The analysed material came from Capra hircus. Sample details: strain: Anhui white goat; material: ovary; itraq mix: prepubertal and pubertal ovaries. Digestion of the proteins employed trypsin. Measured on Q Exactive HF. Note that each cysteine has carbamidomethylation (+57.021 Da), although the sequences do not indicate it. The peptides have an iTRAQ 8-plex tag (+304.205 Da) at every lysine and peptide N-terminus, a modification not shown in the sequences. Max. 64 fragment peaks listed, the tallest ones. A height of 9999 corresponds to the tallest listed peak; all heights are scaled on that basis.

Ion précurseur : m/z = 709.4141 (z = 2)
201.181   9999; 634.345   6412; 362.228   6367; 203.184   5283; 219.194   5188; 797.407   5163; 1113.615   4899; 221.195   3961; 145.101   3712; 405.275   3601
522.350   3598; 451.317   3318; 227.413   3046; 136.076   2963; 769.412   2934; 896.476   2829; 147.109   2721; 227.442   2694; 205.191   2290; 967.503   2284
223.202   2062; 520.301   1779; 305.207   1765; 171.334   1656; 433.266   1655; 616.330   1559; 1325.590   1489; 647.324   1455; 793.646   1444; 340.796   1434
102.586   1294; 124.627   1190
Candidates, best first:
* GASNYVAK | almost certain
Modifications: only the fixed ones | Share of listed intensity explained: 37% | Cleavages seen: 6 of 7 | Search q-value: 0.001 | Stretches of unproven order: G1-A2
Assigned peaks:
* 634.345 = b4
* 797.407 = b5
* 405.275 = a2
* 522.350 = y2
* 451.317 = y1
* 136.076 = immonium Y
* 769.412 = a5
* 896.476 = b6
* 967.503 = b7
* 520.301 = b3
* 433.266 = b2
* 616.330 = b4-H2O